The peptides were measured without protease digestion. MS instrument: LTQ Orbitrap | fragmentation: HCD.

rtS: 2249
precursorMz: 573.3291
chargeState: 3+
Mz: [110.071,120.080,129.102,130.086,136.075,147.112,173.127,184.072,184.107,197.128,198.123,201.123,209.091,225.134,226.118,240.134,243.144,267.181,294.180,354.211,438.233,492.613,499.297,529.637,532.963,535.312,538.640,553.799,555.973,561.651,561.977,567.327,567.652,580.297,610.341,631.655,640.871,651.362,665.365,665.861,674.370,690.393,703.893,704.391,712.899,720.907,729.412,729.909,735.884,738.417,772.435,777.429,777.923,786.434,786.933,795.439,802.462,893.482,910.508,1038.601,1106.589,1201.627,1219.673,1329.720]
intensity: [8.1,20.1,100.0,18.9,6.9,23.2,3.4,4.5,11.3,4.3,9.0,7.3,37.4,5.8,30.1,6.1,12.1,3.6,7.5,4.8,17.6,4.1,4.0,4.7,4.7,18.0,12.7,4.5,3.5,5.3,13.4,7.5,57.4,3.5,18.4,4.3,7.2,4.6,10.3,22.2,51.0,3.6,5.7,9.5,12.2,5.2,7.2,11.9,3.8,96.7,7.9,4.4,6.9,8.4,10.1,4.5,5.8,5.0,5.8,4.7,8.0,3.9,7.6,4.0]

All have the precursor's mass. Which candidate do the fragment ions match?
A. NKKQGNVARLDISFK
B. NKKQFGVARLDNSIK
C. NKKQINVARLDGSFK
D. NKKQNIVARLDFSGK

C. Matched fragment ions of the b and y series: 11 for A, 9 for B, 16 for C and 12 for D.

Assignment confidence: 0.99
Interpreted peaks:
- y1, 147.112
- y2, 294.180
- y4, 438.233
- y8, 893.482
- y10, 1106.589
- y10++, 553.799
- y11, 1219.673
- y11++, 610.341
- y12++, 674.370
- y13++, 738.417
- y13+++, 492.613
- y14++, 802.462
- y14+++, 535.312
- b2, 243.144
- b4, 499.297
- b11++, 640.871
- b13++, 712.899
- b14++, 786.434
- y1-H2O, 129.102
- y1-NH3, 130.086
- y12-H2O, 1329.720
- y12-H2O++, 665.365
- y12-NH3++, 665.861
- y13-H2O++, 729.412
- y13-NH3++, 729.909
- b2-H2O, 225.134
- b2-NH3, 226.118
- b3-NH3, 354.211
- b13-H2O++, 703.893
- b13-NH3++, 704.391
- b14-H2O++, 777.429
- b14-NH3++, 777.923
- precursor-H2O+++, 567.327
- precursor-NH3+++, 567.652
- Imm-F, 120.080
- b14++ isotope, 786.933